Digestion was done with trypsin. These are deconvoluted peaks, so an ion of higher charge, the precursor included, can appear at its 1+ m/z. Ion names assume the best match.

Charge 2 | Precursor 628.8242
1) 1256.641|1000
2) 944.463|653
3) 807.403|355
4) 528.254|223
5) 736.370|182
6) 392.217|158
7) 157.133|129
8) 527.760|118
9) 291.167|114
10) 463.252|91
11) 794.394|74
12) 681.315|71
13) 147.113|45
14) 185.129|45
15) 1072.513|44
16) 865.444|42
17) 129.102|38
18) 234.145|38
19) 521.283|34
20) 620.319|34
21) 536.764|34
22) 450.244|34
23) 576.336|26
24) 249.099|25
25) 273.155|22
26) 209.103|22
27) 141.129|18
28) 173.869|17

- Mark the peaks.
  147.113 y1, 234.145 y2, 291.167 y3, 392.217 y4, 463.252 y5, 576.336 y6, 736.370 y7, 807.403 y8, 944.463 y9, 1072.513 y10, 536.764 y10++, 185.129 b2, 450.244 b4, 521.283 b5, 681.315 b6, 794.394 b7, 129.102 y1-H2O, 273.155 y3-H2O, 527.760 y10-H2O++, 528.254 y10-NH3++, 157.133 a2, 1256.641 p, 209.103 internal HA

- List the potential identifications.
  ALQHAC[+57.0215]IATGSK
Assignment confidence: 99%

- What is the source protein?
  CTP synthase (LOC113507725, A0A7E5X1B5, Trichoplusia ni), residues 324 to 335.

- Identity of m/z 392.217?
  mz=392.217; ion=y4; description=the last 4 residues (TGSK), charge 1+

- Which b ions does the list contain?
  b2, b4, b5, b6 and b7.